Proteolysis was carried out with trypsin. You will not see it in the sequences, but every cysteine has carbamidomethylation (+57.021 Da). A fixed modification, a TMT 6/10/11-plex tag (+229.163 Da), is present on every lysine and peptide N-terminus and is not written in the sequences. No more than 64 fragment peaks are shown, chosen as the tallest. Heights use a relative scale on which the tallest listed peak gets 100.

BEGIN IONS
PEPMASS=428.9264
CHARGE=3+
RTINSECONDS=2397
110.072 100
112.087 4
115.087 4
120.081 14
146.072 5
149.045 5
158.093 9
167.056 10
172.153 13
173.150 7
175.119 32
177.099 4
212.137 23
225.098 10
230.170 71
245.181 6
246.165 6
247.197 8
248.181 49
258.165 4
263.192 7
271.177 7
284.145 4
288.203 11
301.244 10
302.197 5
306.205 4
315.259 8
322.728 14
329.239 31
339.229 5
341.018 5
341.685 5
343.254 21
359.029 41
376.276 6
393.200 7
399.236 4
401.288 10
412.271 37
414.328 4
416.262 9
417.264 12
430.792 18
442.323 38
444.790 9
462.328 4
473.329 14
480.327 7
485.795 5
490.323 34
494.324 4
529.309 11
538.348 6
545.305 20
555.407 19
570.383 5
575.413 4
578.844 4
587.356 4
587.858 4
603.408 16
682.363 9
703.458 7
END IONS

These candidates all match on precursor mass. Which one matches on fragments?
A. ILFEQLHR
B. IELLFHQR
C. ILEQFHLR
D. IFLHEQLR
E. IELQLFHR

IFLHEQLR, candidate D.

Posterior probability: 99%
Interpreted peaks: 175.119 -> y1 | 288.203 -> y2 | 416.262 -> y3 | 545.305 -> y4 | 682.363 -> y5 | 341.685 -> y5++ | 343.254 -> b1 | 490.323 -> b2 | 603.408 -> b3 | 158.093 -> y1-NH3 | 271.177 -> y2-NH3 | 399.236 -> y3-NH3 | 315.259 -> a1 | 462.328 -> a2 | 575.413 -> a3 | 110.072 -> immonium H | 112.087 -> immonium R-NH3 | 120.081 -> immonium F | 230.170 -> tag ion